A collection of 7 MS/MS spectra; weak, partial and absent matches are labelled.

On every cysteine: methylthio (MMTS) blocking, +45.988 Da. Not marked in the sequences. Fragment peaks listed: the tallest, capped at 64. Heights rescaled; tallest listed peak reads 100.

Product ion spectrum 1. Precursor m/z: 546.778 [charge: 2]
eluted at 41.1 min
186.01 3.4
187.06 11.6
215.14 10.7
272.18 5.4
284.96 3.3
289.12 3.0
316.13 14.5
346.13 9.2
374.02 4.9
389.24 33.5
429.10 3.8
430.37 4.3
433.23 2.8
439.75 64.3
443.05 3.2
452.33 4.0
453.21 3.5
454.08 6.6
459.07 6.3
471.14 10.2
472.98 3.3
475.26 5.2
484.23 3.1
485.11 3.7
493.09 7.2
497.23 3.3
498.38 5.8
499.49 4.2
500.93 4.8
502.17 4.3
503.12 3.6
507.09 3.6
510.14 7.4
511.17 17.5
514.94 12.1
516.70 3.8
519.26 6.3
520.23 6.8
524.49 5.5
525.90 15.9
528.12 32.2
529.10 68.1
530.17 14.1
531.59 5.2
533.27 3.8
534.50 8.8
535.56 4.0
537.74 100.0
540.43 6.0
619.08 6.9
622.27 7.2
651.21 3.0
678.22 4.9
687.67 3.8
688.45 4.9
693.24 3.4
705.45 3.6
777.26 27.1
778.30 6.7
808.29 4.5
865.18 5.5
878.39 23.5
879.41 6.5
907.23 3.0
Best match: ANVDAYLGGGR
Confidence: 0.70
Fragment assignments: 186.01 (b(2)), 215.14 (y(2)-NH3), 272.18 (y(3)-NH3), 284.96 (b(3)), 289.12 (y(3)), 346.13 (y(4)), 471.14 (b(5)), 511.17 (y(10)++), 537.74 (parent-H2O++), 622.27 (y(6)), 693.24 (y(7)), 808.29 (y(8))

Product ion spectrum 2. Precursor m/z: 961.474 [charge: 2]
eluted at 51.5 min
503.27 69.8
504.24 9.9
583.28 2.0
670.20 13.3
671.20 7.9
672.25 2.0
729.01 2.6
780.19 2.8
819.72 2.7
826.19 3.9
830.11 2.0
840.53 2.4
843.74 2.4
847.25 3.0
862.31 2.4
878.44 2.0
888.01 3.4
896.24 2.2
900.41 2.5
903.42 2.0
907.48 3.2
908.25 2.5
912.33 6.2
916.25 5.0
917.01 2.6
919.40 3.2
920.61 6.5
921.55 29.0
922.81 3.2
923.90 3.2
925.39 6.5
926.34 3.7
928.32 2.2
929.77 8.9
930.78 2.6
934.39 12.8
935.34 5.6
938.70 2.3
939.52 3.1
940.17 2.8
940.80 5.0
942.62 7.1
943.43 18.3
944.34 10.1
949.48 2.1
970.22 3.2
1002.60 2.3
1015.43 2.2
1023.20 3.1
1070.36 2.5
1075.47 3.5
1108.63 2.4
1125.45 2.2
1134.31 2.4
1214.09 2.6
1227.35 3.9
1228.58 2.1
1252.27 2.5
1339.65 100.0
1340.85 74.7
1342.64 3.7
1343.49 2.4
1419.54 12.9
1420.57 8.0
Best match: unassigned

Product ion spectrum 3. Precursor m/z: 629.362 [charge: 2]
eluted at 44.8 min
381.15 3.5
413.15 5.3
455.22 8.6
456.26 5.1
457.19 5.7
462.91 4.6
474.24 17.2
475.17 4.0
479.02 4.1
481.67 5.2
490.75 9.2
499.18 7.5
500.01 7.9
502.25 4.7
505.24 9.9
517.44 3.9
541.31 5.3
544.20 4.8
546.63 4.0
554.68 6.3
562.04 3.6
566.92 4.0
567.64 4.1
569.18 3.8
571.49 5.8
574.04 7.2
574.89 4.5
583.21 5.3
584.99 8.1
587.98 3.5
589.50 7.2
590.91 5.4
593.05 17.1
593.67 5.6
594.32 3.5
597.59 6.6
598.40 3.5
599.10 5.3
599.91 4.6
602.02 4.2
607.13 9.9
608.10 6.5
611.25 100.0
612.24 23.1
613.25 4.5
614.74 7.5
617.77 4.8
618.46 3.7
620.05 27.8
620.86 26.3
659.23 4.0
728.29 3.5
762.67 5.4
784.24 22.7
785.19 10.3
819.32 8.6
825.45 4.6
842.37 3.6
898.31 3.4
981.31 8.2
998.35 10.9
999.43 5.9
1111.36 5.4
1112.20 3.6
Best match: RVNEIGDITIK
Confidence: 0.80
Fragment assignments: 457.19 (y(4)-NH3), 474.24 (y(4)), 475.17 (y(4) isotope), 499.18 (b(4)), 594.32 (b(5)-H2O), 620.05 (parent-H2O++), 784.24 (b(7)), 785.19 (b(7) isotope), 998.35 (b(9)), 999.43 (b(9) isotope)

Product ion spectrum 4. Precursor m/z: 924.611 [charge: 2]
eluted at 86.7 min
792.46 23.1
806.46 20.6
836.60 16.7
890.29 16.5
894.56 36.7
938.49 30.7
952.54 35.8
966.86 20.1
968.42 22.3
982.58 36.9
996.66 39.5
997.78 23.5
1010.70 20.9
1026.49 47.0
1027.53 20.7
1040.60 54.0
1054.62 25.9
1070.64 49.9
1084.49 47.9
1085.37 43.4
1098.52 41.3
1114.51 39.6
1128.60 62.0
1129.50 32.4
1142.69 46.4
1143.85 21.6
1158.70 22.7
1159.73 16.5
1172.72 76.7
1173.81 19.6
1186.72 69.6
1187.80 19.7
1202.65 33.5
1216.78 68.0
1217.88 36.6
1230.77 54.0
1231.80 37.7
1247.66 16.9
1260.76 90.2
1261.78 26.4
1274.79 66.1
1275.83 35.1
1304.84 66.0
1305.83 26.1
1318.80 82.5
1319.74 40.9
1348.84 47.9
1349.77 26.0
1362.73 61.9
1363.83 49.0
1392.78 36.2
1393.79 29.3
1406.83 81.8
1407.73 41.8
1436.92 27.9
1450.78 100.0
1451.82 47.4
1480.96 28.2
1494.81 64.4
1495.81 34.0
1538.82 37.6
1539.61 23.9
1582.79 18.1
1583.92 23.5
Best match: no peptide assigned

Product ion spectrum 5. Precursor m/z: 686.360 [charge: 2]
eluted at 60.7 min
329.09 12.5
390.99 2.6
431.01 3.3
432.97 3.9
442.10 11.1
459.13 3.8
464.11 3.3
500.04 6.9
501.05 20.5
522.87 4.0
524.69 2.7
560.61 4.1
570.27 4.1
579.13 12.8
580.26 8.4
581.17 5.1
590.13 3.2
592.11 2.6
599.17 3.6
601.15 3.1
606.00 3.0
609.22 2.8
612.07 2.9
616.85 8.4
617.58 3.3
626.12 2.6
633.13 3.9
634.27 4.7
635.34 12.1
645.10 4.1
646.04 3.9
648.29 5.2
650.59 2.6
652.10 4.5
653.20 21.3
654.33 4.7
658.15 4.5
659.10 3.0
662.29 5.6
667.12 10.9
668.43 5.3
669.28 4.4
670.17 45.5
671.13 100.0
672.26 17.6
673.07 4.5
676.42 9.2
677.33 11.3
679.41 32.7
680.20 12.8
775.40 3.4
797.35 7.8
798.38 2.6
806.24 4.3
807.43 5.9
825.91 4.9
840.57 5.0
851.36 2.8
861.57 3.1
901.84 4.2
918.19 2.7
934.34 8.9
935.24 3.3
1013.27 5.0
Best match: unknown

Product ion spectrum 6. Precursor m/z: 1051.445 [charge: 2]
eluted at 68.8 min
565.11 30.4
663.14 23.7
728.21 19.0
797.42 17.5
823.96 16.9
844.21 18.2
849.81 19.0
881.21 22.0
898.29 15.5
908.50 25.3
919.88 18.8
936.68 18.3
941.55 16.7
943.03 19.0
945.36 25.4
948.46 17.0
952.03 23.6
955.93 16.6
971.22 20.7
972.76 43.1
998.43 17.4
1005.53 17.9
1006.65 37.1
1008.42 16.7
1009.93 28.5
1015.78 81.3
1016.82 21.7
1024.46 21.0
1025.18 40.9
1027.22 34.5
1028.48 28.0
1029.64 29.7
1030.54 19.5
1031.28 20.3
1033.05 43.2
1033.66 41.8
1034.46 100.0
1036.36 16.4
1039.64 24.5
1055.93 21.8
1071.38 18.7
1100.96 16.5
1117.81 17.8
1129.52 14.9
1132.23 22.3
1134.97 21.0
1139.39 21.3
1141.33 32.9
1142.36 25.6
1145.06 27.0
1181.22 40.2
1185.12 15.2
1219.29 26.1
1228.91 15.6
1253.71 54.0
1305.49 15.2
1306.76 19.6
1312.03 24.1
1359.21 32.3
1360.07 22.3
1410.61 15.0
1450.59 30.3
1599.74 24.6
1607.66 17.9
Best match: SAAEMYGSSFDLDYDFQR
Confidence: 0.40
Fragment assignments: 565.11 (y(4)), 728.21 (y(5)), 797.42 (b(8)), 972.76 (y(16)++), 1031.28 (b(10)), 1071.38 (y(8)), 1305.49 (y(10))

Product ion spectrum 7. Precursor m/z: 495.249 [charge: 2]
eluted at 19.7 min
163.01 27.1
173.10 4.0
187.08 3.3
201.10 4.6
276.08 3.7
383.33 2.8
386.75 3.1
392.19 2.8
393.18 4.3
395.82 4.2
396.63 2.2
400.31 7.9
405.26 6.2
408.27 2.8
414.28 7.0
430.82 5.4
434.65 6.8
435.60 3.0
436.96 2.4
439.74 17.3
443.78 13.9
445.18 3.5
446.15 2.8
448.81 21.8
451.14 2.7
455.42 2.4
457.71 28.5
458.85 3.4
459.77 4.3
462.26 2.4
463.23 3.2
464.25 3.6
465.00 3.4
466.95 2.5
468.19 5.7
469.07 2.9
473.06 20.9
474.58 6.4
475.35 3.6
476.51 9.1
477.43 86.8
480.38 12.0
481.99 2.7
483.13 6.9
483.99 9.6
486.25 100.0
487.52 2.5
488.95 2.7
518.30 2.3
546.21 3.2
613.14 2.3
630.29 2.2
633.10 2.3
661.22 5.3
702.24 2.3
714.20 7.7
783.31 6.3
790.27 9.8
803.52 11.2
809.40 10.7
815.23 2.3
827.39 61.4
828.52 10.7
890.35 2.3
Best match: EAREVEEK
Confidence: 0.35
Other possibilities: TLDNEELR - 0.20
The evidence is split between these peptides.
Fragment assignments (top candidate): 173.10 (a(2)), 201.10 (b(2)), 276.08 (y(2)), 405.26 (y(3)), 468.19 (b(4)-H2O)

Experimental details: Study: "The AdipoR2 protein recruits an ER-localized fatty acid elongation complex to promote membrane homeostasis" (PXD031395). The study covers Caenorhabditis elegans and Homo sapiens. Experimental condition: material: whole worms; genotype: HA::PAQR-2 (endogenous tag); extract: anti-HA immunoprecipitate; method: Orbitrap Fusion, CID ion trap. The digesting enzyme was trypsin. Which fragmentation method? CID. Expect fragment mass errors of up to 0.5 m/z.